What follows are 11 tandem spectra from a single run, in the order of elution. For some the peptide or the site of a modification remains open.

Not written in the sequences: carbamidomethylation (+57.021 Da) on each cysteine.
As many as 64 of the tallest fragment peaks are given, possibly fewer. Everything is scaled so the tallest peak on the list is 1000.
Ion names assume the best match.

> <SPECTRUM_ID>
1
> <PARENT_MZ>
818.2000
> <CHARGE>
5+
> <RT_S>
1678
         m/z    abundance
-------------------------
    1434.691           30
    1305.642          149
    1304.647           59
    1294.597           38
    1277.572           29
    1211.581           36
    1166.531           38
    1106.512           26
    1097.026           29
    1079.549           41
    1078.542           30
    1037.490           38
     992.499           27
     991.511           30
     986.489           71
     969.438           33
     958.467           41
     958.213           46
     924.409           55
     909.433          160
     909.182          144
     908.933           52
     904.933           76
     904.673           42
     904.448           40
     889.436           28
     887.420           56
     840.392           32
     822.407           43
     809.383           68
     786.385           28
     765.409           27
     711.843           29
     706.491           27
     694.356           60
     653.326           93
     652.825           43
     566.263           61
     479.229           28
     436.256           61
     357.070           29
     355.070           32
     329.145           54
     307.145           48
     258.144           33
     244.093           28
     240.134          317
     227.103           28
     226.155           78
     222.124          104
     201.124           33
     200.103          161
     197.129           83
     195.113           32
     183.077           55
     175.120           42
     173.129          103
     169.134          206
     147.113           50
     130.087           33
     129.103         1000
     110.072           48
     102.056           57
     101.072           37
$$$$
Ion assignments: Imm-Q 101.072, a1 102.056, y1-H2O 129.103, y1-NH3 130.087, y1 147.113, b2-H2O 240.134, b2 258.144, y2 307.145, b4-H2O 436.256, y4 479.229, y5 566.263, y6 694.356, b12++ 711.843, y7 809.383, y16++ 904.448, y8 924.409, y9 1037.490, y10 1166.531, y31+++ 1211.581, y11-NH3 1277.572, y11 1294.597
Interpretation: EKPVPKQNENEEENLDKEQTGNLKQELDDKSATCK isolated at M+1
Estimated confidence: probable, 85%
Source protein: ATP-dependent RNA helicase DDX24 (DDX24, Q9GZR7)
Protein's organism: Homo sapiens
Observed mass: 4085.964 Da (M+1 peak)
Order not shown by the fragments: E1-K2, P3-V4, P5-E12, E13-Q19, T20-K24, A32-T33

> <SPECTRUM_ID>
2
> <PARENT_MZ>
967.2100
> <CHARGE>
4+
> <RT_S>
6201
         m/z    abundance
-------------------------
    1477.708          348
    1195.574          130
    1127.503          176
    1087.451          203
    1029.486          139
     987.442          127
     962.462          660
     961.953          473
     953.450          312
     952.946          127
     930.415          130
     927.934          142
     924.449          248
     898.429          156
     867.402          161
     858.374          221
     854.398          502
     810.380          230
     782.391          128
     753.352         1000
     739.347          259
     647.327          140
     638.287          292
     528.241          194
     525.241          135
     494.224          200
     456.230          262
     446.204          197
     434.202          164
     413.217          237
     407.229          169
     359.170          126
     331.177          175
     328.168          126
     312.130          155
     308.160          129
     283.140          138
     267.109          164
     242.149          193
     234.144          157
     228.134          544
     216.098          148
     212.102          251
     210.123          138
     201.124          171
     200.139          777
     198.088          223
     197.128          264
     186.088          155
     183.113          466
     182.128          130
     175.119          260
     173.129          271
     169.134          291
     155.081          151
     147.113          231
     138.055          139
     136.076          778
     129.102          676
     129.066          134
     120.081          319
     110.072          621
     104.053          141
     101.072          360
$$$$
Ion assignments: a1 101.072, Imm-M 104.053, Imm-H 110.072, Imm-F 120.081, internal GA 129.066, y1-H2O 129.102, y1 147.113, internal PG 155.081, internal VP-CO 169.134, internal SI-CO 173.129, internal SI-H2O 183.113, internal QG 186.088, internal VP 197.128, internal SQ-H2O 198.088, a2 200.139, internal SI 201.124, b2-H2O 210.123, internal PGG 212.102, internal SQ 216.098, b2 228.134, internal IQ 242.149, internal HE 267.109, internal QPG 283.140, b3-NH3 308.160, internal PVM 328.168, internal PGGF 359.170, b4-NH3 407.229, y3 413.217, internal PGGFS 446.204, internal PVMQ 456.230, internal PGQNQ 525.241, y4 528.241, y5-H2O 638.287, y13++ 739.347, y6 753.352, y7 854.398, y18-H2O++ 952.946, y18-H2O++ M+1 953.450, y18++ 961.953, p-H2O++++ 962.462, b10 1029.486, y10 1195.574, y13 1477.708
Interpretation: QVPVMQGTGMQGASIQGGSQPGGFSPGQNQVTPQDHEK isolated at M+1
Estimated confidence: probable, 90%
Source protein: Cleavage stimulation factor subunit 2 (CSTF2, P33240)
Protein's organism: Homo sapiens
Observed mass: 3864.811 Da (M+1 peak)
Order not shown by the fragments: Q1-V2, P3-M10, Q11-Q20, P21-S25, P26-Q28, N29-V31, P33-Q34, H36-E37

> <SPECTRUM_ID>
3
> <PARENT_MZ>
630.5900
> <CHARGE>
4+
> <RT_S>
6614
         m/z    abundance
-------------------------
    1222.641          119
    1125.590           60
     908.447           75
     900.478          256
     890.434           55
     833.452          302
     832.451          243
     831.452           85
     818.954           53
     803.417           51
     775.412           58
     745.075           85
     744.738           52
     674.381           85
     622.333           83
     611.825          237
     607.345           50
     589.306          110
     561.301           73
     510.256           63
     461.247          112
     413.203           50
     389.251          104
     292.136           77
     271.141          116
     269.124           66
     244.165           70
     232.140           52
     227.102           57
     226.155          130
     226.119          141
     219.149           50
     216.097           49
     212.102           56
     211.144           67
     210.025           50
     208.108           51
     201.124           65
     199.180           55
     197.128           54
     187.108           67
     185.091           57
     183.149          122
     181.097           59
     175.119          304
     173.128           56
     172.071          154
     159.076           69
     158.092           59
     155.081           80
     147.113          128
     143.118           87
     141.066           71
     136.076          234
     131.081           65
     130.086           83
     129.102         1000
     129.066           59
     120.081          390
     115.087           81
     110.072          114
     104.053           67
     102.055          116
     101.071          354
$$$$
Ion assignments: Imm-Q 101.071, Imm-E 102.055, Imm-F 120.081, a2 131.081, b2-H2O 141.066, y1-NH3 158.092, b2 159.076, y1 175.119, b3-H2O 269.124, y3 389.251, internal PLSD 413.203, internal PPLSD 510.256, y5 561.301, y11++ 611.825, y6 674.381, y20+++ 744.738, y20+++ M+1 745.075, y7 803.417, y8 900.478, y10 1125.590, y11 1222.641
Interpretation: ASQPPLSDFPKKPPQPELGDLTR isolated at M+1
Estimated confidence: probable, 90%
Source protein: PML-RARA-regulated adapter molecule 1 (PRAM1, Q96QH2)
Protein's organism: Homo sapiens
Observed mass: 2518.331 Da (M+1 peak)
Order not shown by the fragments: A1-S2, P4-K12, P14-Q15, G19-D20, L21-T22

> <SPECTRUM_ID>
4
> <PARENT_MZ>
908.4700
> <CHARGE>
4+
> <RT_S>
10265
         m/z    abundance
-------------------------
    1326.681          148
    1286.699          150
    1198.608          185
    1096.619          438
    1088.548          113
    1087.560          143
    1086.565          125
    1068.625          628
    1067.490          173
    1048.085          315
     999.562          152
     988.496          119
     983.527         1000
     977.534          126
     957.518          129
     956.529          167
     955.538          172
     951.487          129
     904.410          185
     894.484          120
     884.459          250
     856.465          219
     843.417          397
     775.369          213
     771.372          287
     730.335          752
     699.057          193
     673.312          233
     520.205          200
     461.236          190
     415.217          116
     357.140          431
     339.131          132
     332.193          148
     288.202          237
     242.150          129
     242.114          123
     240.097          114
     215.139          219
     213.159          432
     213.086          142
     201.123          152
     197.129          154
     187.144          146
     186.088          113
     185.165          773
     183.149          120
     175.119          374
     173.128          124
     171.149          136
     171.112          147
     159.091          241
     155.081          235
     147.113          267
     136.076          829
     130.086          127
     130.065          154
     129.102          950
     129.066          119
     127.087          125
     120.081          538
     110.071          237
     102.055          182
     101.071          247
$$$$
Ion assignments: Imm-Q 101.071, Imm-E 102.055, y1-H2O 129.102, y1-NH3 130.086, Imm-Y 136.076, y1 147.113, a2 185.165, y2-NH3 201.123, b2 213.159, internal PGS 242.114, y3 332.193, internal PGSD 357.140, y4 461.236, internal PGSDY 520.205, y6 673.312, y7 730.335, y8 843.417, y17++ 951.487, a9 955.538, b9 983.527, y27+++ 988.496, b10 1096.619, y11 1198.608
Interpretation: VILQGRDSNIPGSDYINANYIKNQLLGPDENAK isolated at M+1
Estimated confidence: probable, 90%
Source protein: Tyrosine-protein phosphatase non-receptor type 6 (PTPN6, P29350)
Protein's organism: Homo sapiens
Observed mass: 3629.851 Da (M+1 peak)
Order not shown by the fragments: V1-I2, L3-R6, D7-N9, P11-I16, N17-K22, N23-L25, P28-D29, N31-A32

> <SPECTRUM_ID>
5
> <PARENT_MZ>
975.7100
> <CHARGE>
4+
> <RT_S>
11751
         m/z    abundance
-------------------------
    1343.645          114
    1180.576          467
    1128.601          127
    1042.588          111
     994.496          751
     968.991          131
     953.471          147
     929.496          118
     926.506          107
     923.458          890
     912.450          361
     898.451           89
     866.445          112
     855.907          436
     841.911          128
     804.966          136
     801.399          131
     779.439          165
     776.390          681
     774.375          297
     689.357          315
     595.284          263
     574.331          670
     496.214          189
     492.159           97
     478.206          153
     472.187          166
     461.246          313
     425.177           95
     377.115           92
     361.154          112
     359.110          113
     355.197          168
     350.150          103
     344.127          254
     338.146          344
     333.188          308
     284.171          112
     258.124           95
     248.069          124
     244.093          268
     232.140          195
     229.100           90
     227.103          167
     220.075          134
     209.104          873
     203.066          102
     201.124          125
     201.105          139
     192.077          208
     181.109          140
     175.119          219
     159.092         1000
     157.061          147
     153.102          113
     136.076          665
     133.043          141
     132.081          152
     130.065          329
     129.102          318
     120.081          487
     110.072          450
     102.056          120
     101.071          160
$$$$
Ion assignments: Imm-Q 101.071, Imm-E 102.056, Imm-H 110.072, Imm-F 120.081, Imm-Y 136.076, Imm-W 159.092, y1 175.119, a2 181.109, internal VT 201.124, internal SD 203.066, b2 209.104, y2 232.140, internal DQ 244.093, internal WA 258.124, y3 333.188, b3 338.146, internal YW 350.150, b4 425.177, y4 461.246, b5-H2O 478.206, b5 496.214, y5 574.331, b6 595.284, y6 689.357, b16++ 774.375, y7 776.390, b17++ 855.907, b9 866.445, b18++ 912.450, y8 923.458, b10 953.471, b19++ 968.991, y9 994.496, y10 1180.576, y11 1343.645
Interpretation: AHESAVTGLSLHATGDYLLSSSDDQYWAFSDIQTGR isolated at M+1
Estimated confidence: probable, 90%
Source protein: Pre-mRNA-processing factor 19 (PRPF19, Q9UMS4)
Protein's organism: Homo sapiens
Observed mass: 3898.811 Da (M+1 peak)
Order not shown by the fragments: A1-H2, T7-L9, L11-D16, S20-Q25

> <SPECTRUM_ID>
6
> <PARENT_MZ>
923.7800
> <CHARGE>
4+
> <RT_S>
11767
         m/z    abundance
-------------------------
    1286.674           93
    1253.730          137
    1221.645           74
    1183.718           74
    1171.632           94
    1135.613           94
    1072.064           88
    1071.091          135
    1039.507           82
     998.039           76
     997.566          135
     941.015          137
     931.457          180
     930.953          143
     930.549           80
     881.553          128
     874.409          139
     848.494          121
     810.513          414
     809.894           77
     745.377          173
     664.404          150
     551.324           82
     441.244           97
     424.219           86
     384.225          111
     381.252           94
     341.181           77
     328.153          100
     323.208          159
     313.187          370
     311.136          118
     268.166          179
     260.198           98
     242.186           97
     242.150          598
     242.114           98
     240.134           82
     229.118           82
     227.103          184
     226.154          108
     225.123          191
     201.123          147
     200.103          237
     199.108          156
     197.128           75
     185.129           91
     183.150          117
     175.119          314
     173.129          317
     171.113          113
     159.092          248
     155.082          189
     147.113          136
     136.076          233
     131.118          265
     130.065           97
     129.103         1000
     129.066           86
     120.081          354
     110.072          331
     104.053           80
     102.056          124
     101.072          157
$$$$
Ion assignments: Imm-Q 101.072, Imm-E 102.056, Imm-M 104.053, Imm-H 110.072, y1-H2O 129.103, y1 147.113, b2-NH3 225.123, b2 242.150, y2-H2O 242.186, y2 260.198, internal PGL 268.166, b3 313.187, internal PPK 323.208, internal PGLI 381.252, internal AQLA 384.225, b4-NH3 424.219, b4 441.244, internal PPKVEL 664.404, y7 810.513, y8 881.553, y12 1253.730
Interpretation: IQAQLALKPGLIGNANMVGLANLHAMGIAPPKVELK isolated at M+1
Estimated confidence: uncertain, 60%
Observed mass: 3691.091 Da (M+1 peak)

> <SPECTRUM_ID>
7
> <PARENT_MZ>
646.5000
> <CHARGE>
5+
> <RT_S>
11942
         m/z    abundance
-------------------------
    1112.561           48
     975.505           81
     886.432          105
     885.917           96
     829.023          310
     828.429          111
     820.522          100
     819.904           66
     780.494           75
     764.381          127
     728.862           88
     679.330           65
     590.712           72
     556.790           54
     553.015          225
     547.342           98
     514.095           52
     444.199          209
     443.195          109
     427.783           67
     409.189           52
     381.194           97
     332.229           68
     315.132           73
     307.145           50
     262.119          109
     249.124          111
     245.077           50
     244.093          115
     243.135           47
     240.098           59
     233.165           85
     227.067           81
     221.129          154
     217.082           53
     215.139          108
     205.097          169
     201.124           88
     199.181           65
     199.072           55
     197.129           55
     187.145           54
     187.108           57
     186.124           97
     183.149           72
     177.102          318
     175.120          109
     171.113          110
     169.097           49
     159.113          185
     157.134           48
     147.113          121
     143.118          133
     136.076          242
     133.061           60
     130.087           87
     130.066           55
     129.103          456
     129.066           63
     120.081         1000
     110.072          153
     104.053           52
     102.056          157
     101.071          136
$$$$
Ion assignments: Imm-Q 101.071, Imm-E 102.056, Imm-M 104.053, Imm-H 110.072, Imm-F 120.081, y1-H2O 129.103, y1-NH3 130.087, y1 147.113, a2 177.102, b2 205.097, b3 262.119, internal DQA 315.132, y3 332.229, a4 381.194, b4 409.189, y9++ 556.790, y11++ 679.330, y12++ 728.862, y13++ 764.381, y14-NH3++ 819.904, y7 828.429, y15++ 885.917, y8 975.505, y9 1112.561
Interpretation: GFGFITFEDEQ(deam)SVDQAVNMHFHDIMGKK
Estimated confidence: uncertain, 50%
Runners-up: GFGFITFEDEQSVDQ(deam)AVNMHFHDIMGKK (outside chance, 30%); GFGFITFEDEQSVDQAVNMHFHDIMGKK isolated at M+1 (outside chance, 10%)
Source protein: DAZ-associated protein 1 (DAZAP1, Q96EP5)
Protein's organism: Homo sapiens
Observed mass: 3227.464 Da

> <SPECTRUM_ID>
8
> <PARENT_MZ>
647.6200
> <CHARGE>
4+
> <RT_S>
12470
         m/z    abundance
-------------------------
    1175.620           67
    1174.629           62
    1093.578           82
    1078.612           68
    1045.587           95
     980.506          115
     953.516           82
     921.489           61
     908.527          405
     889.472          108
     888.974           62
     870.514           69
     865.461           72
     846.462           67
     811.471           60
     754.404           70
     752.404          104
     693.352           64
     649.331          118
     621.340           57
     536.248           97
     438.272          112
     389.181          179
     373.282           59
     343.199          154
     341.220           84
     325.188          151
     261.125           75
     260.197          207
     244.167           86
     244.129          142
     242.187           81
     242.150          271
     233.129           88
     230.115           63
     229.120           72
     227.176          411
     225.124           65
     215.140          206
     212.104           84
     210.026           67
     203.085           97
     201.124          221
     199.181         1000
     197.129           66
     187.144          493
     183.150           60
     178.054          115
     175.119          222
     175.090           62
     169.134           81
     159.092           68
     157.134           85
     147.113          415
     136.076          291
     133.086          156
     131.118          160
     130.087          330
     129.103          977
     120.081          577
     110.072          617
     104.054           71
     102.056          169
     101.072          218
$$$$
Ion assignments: Imm-Q 101.072, Imm-E 102.056, Imm-H 110.072, Imm-F 120.081, y1-H2O 129.103, y1-NH3 130.087, Imm-Y 136.076, y1 147.113, y3++ 187.144, internal TI-H2O 197.129, a2 199.181, internal DL-CO 201.124, internal QT-H2O 212.104, internal TI 215.140, b2 227.176, internal DL 229.120, internal QT 230.115, internal PY-CO 233.129, internal LQ 242.150, y2-H2O 242.187, y2 260.197, internal PY 261.125, internal LQT-H2O 325.188, internal LQT 343.199, y3 373.282, internal PYQ 389.181, internal PYQF 536.248, y6 811.471, y14++ 889.472, y7 908.527, y15++ 953.516, y8 1045.587, y9 1174.629
Interpretation: ILLQTIKFDLQ(deam)VEHPYQFLLK
Estimated confidence: uncertain, 55%
Runners-up: ILLQ(deam)TIKFDLQVEHPYQFLLK (uncertain, 40%); ILLQTIKFDLQVEHPYQFLLK isolated at M+1 (outside chance, 5%)
Source protein: Cyclin-K (CCNK, O75909)
Protein's organism: Homo sapiens
Observed mass: 2586.451 Da

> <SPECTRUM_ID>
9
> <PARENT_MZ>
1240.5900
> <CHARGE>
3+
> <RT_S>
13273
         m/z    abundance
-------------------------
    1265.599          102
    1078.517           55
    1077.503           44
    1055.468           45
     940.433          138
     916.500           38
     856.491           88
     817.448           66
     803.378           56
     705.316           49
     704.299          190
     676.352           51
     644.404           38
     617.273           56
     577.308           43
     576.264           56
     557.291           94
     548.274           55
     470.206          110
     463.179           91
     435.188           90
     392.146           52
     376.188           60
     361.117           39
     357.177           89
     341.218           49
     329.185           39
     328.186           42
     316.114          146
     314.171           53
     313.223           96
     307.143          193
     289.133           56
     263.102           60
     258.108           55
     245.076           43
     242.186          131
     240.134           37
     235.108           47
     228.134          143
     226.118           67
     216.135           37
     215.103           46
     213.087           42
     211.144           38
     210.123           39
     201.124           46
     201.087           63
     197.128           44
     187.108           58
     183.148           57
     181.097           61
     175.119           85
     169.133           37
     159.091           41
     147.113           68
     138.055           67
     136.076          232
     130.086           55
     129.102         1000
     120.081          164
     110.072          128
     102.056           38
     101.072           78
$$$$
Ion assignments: Imm-Q 101.072, Imm-E 102.056, Imm-H 110.072, Imm-F 120.081, y1-H2O 129.102, y1-NH3 130.086, Imm-Y 136.076, y1 147.113, b2 242.186, y2-H2O 289.133, y2 307.143, b3 313.223, internal VDV 314.171, internal AED 316.114, internal IVD 328.186, internal KAE 329.185, internal NMD 361.117, internal DFI 376.188, internal EDF 392.146, internal AEDF 463.179, y3 470.206, b5 557.291, y9-NH3++ 576.264, y4 617.273, y5 704.299, y6 803.378, b7 817.448, y7 940.433, y8 1055.468, y10 1265.599
Interpretation: LKAEDFIVDVINMDYGMQEKNPIDHVSFYCK isolated at M+1
Estimated confidence: uncertain, 50%
Runners-up: LKAEDFIVDVINMDYGMQEKN(deam)PIDHVSFYCK (outside chance, 15%); LKAEDFIVDVIN(deam)MDYGMQEKNPIDHVSFYCK (outside chance, 10%); LKAEDFIVDVINMDYGMQ(deam)EKNPIDHVSFYCK (outside chance, 10%)
Source protein: Deoxynucleoside triphosphate triphosphohydrolase SAMHD1 (SAMHD1, Q9Y3Z3)
Protein's organism: Homo sapiens
Observed mass: 3718.748 Da (M+1 peak)

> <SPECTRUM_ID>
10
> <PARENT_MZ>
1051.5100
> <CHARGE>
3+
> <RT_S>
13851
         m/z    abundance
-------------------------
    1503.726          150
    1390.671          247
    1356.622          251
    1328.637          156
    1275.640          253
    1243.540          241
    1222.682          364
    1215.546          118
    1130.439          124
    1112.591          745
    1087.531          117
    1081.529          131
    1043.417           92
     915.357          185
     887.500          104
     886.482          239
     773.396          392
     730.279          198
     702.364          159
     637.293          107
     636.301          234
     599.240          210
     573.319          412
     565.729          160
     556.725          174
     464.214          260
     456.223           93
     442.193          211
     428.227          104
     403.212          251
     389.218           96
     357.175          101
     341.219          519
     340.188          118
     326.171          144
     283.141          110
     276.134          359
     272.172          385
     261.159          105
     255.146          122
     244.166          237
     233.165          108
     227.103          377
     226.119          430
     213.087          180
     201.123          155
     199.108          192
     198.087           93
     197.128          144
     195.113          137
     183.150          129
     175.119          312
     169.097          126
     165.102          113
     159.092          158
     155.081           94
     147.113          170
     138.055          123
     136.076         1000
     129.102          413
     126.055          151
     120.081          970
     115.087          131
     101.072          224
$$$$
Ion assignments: a1 101.072, Imm-F 120.081, Imm-Y 136.076, y1 175.119, internal PE-CO 199.108, internal SL 201.123, internal PE 227.103, internal LF-CO 233.165, y2-NH3 255.146, internal LF 261.159, y2 272.172, internal FQ 276.134, internal PEI 340.188, internal QID 357.175, internal LFQ 389.218, y3 403.212, b10-NH3++ 565.729, y5 573.319, b5-NH3 599.240, y6 702.364, b6-NH3 730.279, y7 773.396, y8 886.482, b8-NH3 915.357, b9-NH3 1043.417, y10 1112.591, b11-NH3 1243.540, y11 1275.640, b12-NH3 1356.622, y12 1390.671
Interpretation: QRDSEMGQQSLLFQIDYPEIAEGIMPR isolated at M+1
Estimated confidence: uncertain, 60%
Runners-up: Q(deam)RDSEMGQQSLLFQIDYPEIAEGIMPR (outside chance, 10%); QRDSEMGQ(deam)QSLLFQIDYPEIAEGIMPR (outside chance, 5%); QRDSEMGQQ(deam)SLLFQIDYPEIAEGIMPR (outside chance, 5%)
Source protein: Splicing factor 3A subunit 2 (SF3A2, Q15428)
Protein's organism: Homo sapiens
Observed mass: 3151.508 Da (M+1 peak)

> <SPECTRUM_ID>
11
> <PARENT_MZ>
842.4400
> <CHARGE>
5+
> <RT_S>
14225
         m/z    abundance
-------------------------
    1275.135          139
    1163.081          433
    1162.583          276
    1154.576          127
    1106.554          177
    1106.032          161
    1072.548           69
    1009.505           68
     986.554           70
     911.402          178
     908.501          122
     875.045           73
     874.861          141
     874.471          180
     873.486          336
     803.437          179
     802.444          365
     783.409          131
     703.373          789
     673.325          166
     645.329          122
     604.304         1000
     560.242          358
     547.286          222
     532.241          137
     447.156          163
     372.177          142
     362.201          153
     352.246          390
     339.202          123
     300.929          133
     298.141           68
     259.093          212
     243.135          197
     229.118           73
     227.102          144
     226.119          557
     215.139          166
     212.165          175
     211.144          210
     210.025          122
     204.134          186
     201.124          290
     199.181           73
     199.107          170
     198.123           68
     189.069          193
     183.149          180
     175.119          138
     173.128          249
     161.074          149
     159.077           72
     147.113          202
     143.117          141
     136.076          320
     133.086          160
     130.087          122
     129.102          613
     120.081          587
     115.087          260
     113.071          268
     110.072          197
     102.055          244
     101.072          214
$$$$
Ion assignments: Imm-Q 101.072, Imm-E 102.055, Imm-H 110.072, Imm-F 120.081, y1-H2O 129.102, y1-NH3 130.087, y1 147.113, a2 161.074, b2 189.069, y2 204.134, internal LPQ 339.202, y4 362.201, internal EEL 372.177, b4 447.156, a5 532.241, y6 547.286, b5 560.242, y7 604.304, a6 645.329, b6 673.325, y8 703.373, y9 802.444, y10 873.486, y11 986.554
Interpretation: GMEELIPLVNKLQDAFSSIGQSCHLDLPQIAVVGGQSAGK isolated at M+1
Estimated confidence: probable, 85%
Source protein: Dynamin-2 (DNM2, P50570)
Protein's organism: Homo sapiens
Observed mass: 4207.164 Da (M+1 peak)
Order not shown by the fragments: G1-M2, P7-Q29, G35-Q36, S37-A38

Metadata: Derived from Homo sapiens. Sample conditions: material: peripheral blood mononuclear cells; treatment: inflammatory stimulation plus dexamethasone; extract: nuclear proteins; method: Q Exactive LC-MS/MS. The protease used was trypsin. Dissociation method: HCD.